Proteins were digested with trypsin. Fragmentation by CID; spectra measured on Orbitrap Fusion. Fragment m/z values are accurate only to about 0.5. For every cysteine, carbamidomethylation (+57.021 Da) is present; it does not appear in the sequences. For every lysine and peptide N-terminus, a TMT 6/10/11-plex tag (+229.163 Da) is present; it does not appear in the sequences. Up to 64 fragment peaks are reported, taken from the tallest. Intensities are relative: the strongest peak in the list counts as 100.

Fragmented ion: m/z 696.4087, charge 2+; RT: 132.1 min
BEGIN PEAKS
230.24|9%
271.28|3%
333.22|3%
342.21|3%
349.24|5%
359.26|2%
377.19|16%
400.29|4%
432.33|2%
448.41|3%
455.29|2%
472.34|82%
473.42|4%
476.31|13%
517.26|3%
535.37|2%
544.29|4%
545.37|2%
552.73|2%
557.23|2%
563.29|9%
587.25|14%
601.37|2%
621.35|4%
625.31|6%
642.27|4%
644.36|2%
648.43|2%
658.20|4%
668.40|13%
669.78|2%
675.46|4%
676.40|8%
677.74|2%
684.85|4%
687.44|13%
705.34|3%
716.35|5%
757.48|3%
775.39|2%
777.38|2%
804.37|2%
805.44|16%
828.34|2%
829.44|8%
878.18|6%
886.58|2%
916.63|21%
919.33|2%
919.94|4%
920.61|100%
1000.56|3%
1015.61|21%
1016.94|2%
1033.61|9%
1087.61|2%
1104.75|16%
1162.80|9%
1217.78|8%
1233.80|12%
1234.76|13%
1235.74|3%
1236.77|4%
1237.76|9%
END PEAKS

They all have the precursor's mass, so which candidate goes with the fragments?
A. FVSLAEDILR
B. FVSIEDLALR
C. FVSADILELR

Selected: B, FVSIEDLALR. Matched b and y ions per candidate: 10 for A, 16 for B and 8 for C.

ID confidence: 99%
Annotation: [(359.26, "y3 +ALR"), (472.34, "y4 +L"), (587.25, "y5 +D"), (716.35, "y6 +E"), (829.44, "y7 +I"), (916.63, "y8 +S"), (1015.61, "y9 +V"), (377.19, "b1 +F"), (476.31, "b2 +V"), (563.29, "b3 +S"), (676.40, "b4 +I"), (805.44, "b5 +E"), (920.61, "b6 +D"), (1033.61, "b7 +L"), (1104.75, "b8 +A"), (1217.78, "b9 +L"), (342.21, "y3-NH3"), (455.29, "y4-NH3"), (349.24, "a1"), (448.41, "a2"), (535.37, "a3"), (687.44, "p-H2O++"), (473.42, "y4 isotope")]